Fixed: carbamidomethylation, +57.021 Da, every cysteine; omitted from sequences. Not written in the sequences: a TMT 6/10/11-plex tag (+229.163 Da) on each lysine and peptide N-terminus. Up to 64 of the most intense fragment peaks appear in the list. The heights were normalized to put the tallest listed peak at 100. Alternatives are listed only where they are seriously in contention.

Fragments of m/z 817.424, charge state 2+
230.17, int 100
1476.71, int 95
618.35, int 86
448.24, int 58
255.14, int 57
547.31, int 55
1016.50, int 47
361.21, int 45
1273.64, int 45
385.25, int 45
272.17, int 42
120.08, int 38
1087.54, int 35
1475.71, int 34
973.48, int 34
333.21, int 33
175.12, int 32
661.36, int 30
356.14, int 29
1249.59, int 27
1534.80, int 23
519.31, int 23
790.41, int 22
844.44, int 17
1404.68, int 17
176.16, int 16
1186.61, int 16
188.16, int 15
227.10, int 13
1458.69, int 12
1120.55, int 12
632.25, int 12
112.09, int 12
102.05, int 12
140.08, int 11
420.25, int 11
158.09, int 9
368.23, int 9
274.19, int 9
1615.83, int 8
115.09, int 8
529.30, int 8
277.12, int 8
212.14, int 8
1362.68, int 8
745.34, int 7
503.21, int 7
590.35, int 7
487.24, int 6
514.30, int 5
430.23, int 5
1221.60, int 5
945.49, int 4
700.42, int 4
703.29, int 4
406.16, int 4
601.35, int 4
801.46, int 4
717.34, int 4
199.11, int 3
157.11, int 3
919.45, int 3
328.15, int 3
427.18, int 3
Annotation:
102.05  immonium E
112.09  immonium R-NH3
120.08  immonium F
157.11  y(1)-H2O
158.09  y(1)-NH3
175.12  y(1)
199.11  internal PE-CO
227.10  internal PE
230.17  tag ion
255.14  y(2)-NH3
272.17  y(2)
277.12  internal EF
333.21  a(1)
356.14  internal PEE
361.21  b(1)
368.23  y(3)-NH3
385.25  y(3)
406.16  internal EEF
420.25  a(2)
427.18  internal APEE
430.23  b(2)-H2O
448.24  b(2)
503.21  internal PEEF
514.30  y(4)
519.31  a(3)
529.30  b(3)-H2O
547.31  b(3)
590.35  a(4)
618.35  b(4)
632.25  internal PEEFE
661.36  y(5)
745.34  internal PEEFEL
790.41  y(6)
844.44  b(6)
919.45  y(7)
945.49  a(7)
973.48  b(7)
1016.50  y(8)
1087.54  y(9)
1120.55  b(8)
1186.61  y(10)
1221.60  a(9)
1249.59  b(9)
1273.64  y(11)
1362.68  b(10)
Match: MSVAPEEFELPR 0.99
Theoretical neutral mass: 1632.8384 Da | Intensity explained: 79% | Bonds covered: 11 of 11 | Protein: PDEase domain-containing protein (NEMVEDRAFT_v1g97137, A7RXZ4) | Position in protein: 1-12 | Measured neutral mass: 1632.833 Da | Residues the ladder does not order: none

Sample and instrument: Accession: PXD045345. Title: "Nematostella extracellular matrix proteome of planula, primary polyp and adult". Organism(s): Nematostella vectensis. Recorded for this sample: material: decellularized mesoglea (extracellular matrix). Protease for the digest: trypsin. Instrument | Q Exactive.